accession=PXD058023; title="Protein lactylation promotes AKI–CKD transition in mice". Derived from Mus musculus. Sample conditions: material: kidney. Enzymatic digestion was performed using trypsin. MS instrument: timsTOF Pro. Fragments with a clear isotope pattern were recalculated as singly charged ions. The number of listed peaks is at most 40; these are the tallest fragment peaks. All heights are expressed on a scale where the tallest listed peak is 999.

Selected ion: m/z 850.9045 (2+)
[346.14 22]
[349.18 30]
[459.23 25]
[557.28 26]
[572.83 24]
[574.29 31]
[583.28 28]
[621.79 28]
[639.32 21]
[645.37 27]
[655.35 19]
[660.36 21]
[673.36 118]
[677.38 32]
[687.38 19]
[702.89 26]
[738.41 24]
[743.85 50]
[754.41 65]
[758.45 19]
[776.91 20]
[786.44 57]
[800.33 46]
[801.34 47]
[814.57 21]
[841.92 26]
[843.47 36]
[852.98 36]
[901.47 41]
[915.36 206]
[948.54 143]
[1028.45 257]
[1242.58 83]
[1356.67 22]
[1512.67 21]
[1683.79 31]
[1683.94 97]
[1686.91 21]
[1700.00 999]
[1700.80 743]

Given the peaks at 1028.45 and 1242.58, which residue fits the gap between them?
The difference is 214.13, which corresponds to lysine (K) with hydroxyisobutyrylation, residue mass 214.13.

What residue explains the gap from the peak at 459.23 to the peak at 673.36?
Gap: 214.13 | Match: lysine (K) with hydroxyisobutyrylation | Residue mass: 214.13

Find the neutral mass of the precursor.
That works out to 1699.794 Da: (m/z − 1.00728) × 2.

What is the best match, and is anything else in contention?
VDMLK[+86.0368]LDGC[+57.0215]FSSSR
Certainty: 0.90

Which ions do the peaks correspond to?
346.14 -> b3 | 349.18 -> y3 | 459.23 -> b4 | 574.29 -> int. DMLK[+86.0368] | 583.28 -> y5 | 621.79 -> y10^2 | 655.35 -> b5-H2O | 673.36 -> b5 | 743.85 -> y12^2 | 758.45 -> a6 | 786.44 -> b6 | 800.33 -> y7 | 901.47 -> b7 | 915.36 -> y8 | 1028.45 -> y9 | 1242.58 -> y10 | 1700.80 -> p

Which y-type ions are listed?
y3, y5, y7, y8, y9, y10 and y12.